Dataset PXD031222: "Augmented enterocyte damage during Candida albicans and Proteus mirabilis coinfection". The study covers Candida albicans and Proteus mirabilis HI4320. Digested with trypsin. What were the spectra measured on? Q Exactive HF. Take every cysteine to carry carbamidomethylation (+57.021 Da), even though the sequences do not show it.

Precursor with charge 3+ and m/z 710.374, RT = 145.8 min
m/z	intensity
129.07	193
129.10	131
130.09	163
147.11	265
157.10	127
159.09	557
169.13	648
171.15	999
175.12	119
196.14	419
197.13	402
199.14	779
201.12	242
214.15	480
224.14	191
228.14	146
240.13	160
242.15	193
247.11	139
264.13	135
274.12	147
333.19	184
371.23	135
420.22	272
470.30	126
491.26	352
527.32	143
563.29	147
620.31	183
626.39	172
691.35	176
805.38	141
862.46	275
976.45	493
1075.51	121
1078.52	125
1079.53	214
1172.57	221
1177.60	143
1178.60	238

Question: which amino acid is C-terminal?
Lysine, K.

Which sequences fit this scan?
VVVTGLGMLSPVGNNAEASWK
Assignment confidence: high, 99%

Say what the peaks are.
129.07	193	n/a
129.10	131	y1-H2O
130.09	163	y1-NH3
147.11	265	y1
157.10	127	VG internal
159.09	557	imm W
169.13	648	PV-CO internal
171.15	999	a2
175.12	119	n/a
196.14	419	n/a
197.13	402	PV internal
199.14	779	b2
201.12	242	VT internal
214.15	480	n/a
224.14	191	n/a
228.14	146	GLG internal
240.13	160	n/a
242.15	193	n/a
247.11	139	n/a
264.13	135	n/a
274.12	147	SW internal
333.19	184	y2
371.23	135	VTGL internal
420.22	272	y3
470.30	126	n/a
491.26	352	y4
527.32	143	n/a
563.29	147	n/a
620.31	183	y5
626.39	172	b7
691.35	176	y6
805.38	141	y7
862.46	275	n/a
976.45	493	y9
1075.51	121	y10
1078.52	125	n/a
1079.53	214	n/a
1172.57	221	y11
1177.60	143	n/a
1178.60	238	n/a

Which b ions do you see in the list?
b2 and b7.

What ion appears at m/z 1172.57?
m/z 1172.57: y11, the last 11 residues (PVGNNAEASWK), charge 1+.

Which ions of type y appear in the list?
y1, y2, y3, y4, y5, y6, y7, y9, y10 and y11.